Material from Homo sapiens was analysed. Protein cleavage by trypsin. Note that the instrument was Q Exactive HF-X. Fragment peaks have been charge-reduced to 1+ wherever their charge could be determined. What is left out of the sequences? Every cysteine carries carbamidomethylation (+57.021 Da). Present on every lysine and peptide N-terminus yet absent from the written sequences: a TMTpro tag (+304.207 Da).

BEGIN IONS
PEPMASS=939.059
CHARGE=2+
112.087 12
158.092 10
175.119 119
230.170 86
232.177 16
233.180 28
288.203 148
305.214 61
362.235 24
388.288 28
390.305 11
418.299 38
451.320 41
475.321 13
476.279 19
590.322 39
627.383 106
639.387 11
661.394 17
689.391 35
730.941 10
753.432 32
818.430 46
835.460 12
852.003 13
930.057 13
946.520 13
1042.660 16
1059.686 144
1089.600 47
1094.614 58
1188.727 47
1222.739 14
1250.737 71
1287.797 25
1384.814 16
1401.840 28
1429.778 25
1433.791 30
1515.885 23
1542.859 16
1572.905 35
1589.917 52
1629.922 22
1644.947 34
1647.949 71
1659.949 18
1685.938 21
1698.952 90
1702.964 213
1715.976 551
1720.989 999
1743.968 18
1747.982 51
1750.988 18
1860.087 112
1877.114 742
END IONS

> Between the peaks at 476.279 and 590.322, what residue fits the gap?
The match is asparagine (N): gap 114.043, residue mass 114.043.

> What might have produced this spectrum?
#1 GNNVEKPLELR, probability 99%

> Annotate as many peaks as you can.
175.119: y1, 288.203: y2, 627.383: y5, 1059.686: y6, 1188.727: y7, 1287.797: y8, 1401.840: y9, 1515.885: y10, 362.235: b1, 476.279: b2, 590.322: b3, 689.391: b4, 818.430: b5, 1250.737: b6, 730.941: b8++, 1589.917: b9, 852.003: b10++, 158.092: y1-NH3, 1042.660: y6-NH3, 1384.814: y9-NH3, 661.394: a4, 1222.739: a6, 930.057: precursor-H2O++, 1877.114: precursor, 112.087: immonium R-NH3, 305.214: intact tag

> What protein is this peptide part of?
Desmoglein-2 (DSG2, Q14126), residues 136 to 146.

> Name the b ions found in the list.
b1, b2, b3, b4, b5, b6, b8, b9 and b10.

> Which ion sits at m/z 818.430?
The ion observed at m/z 818.430 is b5. It represents the first 5 residues (GNNVE), charge 1+.